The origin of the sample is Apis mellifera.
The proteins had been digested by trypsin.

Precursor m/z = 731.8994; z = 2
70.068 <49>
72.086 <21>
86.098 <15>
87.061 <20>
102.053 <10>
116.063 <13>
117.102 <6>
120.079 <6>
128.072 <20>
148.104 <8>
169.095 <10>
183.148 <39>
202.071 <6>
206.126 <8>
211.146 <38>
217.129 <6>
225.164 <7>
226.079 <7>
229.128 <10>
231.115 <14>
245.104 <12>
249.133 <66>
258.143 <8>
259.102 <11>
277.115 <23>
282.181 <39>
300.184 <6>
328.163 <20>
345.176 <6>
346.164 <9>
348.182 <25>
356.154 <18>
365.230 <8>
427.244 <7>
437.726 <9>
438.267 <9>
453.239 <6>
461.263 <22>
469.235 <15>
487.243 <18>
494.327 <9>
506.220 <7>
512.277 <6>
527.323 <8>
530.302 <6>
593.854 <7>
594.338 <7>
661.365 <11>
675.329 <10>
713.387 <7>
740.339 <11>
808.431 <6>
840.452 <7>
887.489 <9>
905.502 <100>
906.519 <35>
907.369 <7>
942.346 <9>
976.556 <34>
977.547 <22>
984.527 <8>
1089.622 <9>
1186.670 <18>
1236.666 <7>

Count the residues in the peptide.
Residues: 14.

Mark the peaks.
86.098 [immonium L/I], 102.053 [a1], 120.079 [immonium F], 169.095 [int. AP], 183.148 [int. PL-CO], 211.146 [int. PL], 249.133 [a2], 259.102 [b2-H2O], 277.115 [b2], 282.181 [int. PLA], 346.164 [a3], 348.182 [y4], 356.154 [b3-H2O], 453.239 [y9++], 461.263 [y5], 469.235 [b4-H2O], 487.243 [b4], 593.854 [y12++], 661.365 [y7], 808.431 [y8], 887.489 [y9-H2O], 905.502 [y9], 906.519 [y9 isotope], 976.556 [y10], 977.547 [y10 isotope], 984.527 [b9-H2O], 1089.622 [y11], 1186.670 [y12]

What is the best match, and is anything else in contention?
{"EFPLAPFTVIGGSK": "99%"}

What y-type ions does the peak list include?
y4, y5, y7, y8, y9, y10, y11 and y12.

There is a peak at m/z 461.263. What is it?
m/z 461.263 = y5; the last 5 residues (IGGSK), charge 1+.

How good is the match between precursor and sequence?
Compared with the calculated m/z (731.9007), the error amounts to -1.7 ppm.

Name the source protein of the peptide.
2-oxoglutarate dehydrogenase, mitochondrial (LOC413768, A0A7M7MNB4), residues 222 to 235.